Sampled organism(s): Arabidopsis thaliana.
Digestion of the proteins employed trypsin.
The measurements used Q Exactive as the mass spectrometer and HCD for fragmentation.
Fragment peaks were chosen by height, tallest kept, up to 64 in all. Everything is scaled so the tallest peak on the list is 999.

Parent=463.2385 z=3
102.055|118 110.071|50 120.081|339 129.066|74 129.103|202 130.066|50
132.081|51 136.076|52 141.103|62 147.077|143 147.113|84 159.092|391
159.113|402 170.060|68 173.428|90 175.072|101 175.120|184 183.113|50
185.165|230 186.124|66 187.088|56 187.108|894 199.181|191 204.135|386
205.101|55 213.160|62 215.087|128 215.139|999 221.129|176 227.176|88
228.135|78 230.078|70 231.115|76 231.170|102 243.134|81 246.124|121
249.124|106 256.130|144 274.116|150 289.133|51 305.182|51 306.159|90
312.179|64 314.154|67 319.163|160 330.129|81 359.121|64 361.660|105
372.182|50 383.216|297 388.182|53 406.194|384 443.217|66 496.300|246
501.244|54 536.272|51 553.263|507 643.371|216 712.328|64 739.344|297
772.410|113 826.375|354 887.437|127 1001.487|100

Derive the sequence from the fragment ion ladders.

Precursor m/z 463.2385 at 3+ works out to 1386.694 Da neutral mass.

Starting from water plus a proton (19.018), the y series reads from the C-terminus:
y1 175.120: +156.102 = R
y2 312.179: +137.059 = H
y3 383.216: +71.037 = A
y4 496.300: +113.084 = L/I
y5 643.371: +147.071 = F
y6 772.410: +129.039 = E
y7 887.437: +115.027 = D
y8 1001.487: +114.050 = N
Delta (MH+ - last y): 386.21 = an unassigned stretch

These steps get as far as (386.21 Da)NDEFLAHR, leaving the gaps open. Mass does not tell L from I, so L stands for either.

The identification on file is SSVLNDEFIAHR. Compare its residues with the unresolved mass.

SSVL weighs 386.217, for the gap of 386.21.
Total: 1386.689 Da calculated, 1386.694 Da from the precursor.

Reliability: 99%
Interpreted peaks: 175.120 y1 +R; 312.179 y2 +H; 383.216 y3 +A; 496.300 y4 +I; 643.371 y5 +F; 772.410 y6 +E; 887.437 y7 +D; 1001.487 y8 +N; 501.244 y8^2+; 175.072 b2 +SS; 256.130 b3-18; 147.077 a2; 359.121 int NDE; 102.055 immonium E; 110.071 immonium H; 120.081 immonium F